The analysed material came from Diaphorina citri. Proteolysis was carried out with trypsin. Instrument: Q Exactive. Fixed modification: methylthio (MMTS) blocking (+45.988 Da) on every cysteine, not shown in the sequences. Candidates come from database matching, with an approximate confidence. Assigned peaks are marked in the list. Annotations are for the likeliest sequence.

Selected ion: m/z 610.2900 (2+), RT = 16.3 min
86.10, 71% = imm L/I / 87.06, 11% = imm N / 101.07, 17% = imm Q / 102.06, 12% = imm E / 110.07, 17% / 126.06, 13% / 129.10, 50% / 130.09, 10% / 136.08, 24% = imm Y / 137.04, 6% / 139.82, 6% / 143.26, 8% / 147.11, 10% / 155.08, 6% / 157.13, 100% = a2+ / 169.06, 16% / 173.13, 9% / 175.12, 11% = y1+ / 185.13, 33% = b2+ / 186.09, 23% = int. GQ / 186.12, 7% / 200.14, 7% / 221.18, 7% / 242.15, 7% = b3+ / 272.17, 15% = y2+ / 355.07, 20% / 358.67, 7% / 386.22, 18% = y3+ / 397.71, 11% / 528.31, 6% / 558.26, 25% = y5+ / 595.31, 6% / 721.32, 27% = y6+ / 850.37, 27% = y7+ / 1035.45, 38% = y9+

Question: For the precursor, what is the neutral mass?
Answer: First m/z − 1.00728, then × 2: 1218.565 Da.

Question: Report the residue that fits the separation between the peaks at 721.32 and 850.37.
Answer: The spacing of 129.05 matches glutamate (E), whose residue mass is 129.04.

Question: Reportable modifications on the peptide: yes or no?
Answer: Nope.

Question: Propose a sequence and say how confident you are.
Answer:
1. AIGQEYGDNPR, very strong, 99%

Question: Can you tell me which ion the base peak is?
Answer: At m/z 157.13: a2+, corresponding to the first 2 residues (AI), charge 1+, minus CO.

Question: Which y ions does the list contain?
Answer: y1, y2, y3, y5, y6, y7 and y9.